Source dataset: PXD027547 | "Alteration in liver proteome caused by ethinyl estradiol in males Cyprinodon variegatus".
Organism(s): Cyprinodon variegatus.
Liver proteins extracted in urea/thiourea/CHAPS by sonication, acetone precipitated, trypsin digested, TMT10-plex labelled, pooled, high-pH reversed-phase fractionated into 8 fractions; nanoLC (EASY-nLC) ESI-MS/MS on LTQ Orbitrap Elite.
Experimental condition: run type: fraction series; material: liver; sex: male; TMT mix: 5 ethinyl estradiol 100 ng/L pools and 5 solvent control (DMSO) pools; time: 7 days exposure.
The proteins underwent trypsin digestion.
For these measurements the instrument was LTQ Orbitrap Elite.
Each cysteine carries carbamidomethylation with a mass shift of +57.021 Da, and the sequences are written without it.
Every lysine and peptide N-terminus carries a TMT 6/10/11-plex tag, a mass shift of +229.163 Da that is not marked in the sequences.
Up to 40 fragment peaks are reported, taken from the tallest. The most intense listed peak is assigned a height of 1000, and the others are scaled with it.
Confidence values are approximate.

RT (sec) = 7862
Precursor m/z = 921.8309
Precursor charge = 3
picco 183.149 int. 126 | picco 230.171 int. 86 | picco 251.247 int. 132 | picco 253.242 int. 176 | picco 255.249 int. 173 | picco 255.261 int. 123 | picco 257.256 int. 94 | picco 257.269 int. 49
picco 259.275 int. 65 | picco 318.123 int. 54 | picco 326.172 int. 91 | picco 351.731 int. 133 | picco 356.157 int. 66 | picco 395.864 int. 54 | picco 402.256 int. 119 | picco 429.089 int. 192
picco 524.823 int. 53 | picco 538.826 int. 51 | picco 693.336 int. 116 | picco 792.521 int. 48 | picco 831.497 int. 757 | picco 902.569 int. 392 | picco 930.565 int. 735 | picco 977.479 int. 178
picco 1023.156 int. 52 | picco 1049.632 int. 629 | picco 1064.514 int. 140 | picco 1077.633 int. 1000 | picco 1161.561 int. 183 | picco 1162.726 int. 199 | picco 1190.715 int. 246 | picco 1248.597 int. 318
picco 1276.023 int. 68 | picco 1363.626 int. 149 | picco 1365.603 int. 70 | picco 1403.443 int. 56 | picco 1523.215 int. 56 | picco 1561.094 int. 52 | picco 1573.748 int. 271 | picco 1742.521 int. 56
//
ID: KDEVFLPLDSPSGNITGTVCR
Confidence: 99%
Chemical formula: C115[13C]8H201N29[15N]2O38S; Theoretical neutral mass: 2762.4679 Da; Precursor error: +1.1 ppm; Explained intensity: 75%; Bonds covered: 11 of 20; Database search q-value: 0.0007; Measured neutral mass: 2762.471 Da; Peptide ends: one end was not made by the enzyme
Annotated peaks:
1077.633: b5
831.497: b3
930.565: b4
1049.632: a5
902.569: a4
1248.597: y12
1573.748: y15
1190.715: b6
1162.726: a6
1161.561: y11
977.479: y9
1363.626: y13
1064.514: y10
351.731: b2²⁺
693.336: y6
326.172: PLD internal
230.171: tag ion
356.157: PSGN internal
318.123: y2-NH3